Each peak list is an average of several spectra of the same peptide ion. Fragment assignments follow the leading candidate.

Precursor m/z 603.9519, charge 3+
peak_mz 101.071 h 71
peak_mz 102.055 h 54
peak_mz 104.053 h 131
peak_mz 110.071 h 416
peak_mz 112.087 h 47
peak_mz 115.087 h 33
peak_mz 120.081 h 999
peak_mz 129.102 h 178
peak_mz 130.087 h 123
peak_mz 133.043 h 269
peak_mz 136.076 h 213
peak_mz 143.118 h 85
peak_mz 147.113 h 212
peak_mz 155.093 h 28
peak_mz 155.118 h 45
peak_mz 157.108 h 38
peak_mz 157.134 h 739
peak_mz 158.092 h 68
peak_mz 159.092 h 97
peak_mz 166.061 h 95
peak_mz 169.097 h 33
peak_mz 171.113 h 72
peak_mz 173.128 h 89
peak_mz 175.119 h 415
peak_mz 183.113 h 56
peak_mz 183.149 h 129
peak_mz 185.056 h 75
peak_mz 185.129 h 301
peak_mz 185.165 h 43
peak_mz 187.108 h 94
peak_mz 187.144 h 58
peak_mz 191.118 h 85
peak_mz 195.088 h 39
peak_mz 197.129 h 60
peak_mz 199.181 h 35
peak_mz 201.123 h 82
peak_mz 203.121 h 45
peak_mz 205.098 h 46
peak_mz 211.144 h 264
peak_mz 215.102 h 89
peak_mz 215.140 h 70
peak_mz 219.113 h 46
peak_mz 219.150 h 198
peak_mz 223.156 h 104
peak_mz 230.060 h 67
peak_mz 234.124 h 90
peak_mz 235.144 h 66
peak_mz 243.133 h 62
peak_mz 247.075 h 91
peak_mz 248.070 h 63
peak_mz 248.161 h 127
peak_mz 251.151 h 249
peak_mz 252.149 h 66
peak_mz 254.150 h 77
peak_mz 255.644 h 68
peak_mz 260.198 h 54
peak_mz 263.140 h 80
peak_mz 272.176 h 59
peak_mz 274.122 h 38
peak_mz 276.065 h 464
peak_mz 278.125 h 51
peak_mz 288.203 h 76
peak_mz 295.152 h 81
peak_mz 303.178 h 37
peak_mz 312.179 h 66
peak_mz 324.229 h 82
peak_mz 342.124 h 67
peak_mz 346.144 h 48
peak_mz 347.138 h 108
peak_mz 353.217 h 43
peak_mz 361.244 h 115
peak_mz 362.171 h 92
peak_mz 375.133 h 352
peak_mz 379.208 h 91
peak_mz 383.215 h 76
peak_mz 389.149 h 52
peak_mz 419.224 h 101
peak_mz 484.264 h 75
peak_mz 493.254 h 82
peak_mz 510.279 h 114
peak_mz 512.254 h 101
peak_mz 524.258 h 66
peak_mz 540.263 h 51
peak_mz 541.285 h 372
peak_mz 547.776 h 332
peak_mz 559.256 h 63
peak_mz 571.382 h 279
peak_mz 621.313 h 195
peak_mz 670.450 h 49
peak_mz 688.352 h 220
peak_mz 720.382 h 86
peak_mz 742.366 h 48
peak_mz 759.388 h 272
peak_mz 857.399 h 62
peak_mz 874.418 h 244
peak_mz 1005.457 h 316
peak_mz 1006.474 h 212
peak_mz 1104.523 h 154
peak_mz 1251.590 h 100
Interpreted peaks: {"175.119": "y_1 +R", "312.179": "y_2 +H", "383.215": "y_3 +A", "484.264": "y_4 +T", "541.285": "y_5 +G", "688.352": "y_6 +F", "759.388": "y_7 +A", "874.418": "y_8 +D", "1005.457": "y_9 +M", "1104.523": "y_10 +V", "1251.590": "y_11 +F", "185.129": "b_2 +AL", "559.256": "b_5 +C[Carbamidomethyl]DV", "157.108": "y_1-H2O", "158.092": "y_1-NH3", "295.152": "y_2-NH3", "234.124": "y_4-NH3²⁺", "524.258": "y_5-NH3", "742.366": "y_7-NH3", "857.399": "y_8-NH3", "157.134": "a_2", "187.108": "int. DV-CO", "191.118": "int. AF-CO", "205.098": "int. FG", "215.102": "int. DV", "219.113": "int. AF", "247.075": "int. MD", "248.070": "int. C[Carbamidomethyl]D-CO", "274.122": "int. LC[Carbamidomethyl]", "276.065": "int. C[Carbamidomethyl]D", "346.144": "int. VMD", "362.171": "int. DVF", "375.133": "int. C[Carbamidomethyl]DV", "389.149": "int. LC[Carbamidomethyl]D", "104.053": "imm M", "110.071": "imm H", "112.087": "imm R-NH3", "120.081": "imm F", "133.043": "imm C(cam)", "1006.474": "y_9 M+1"}
Likeliest peptide: ALC[Carbamidomethyl]DVFVMDAFGTAHR [near certain, 99%]
Modifications: carbamidomethylation on C3; Cleavages seen: 12 of 15; Protein match: Phosphoglycerate kinase (pgk, P0A799)

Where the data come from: Sample source (organism): Escherichia coli. Acquired with HCD fragmentation.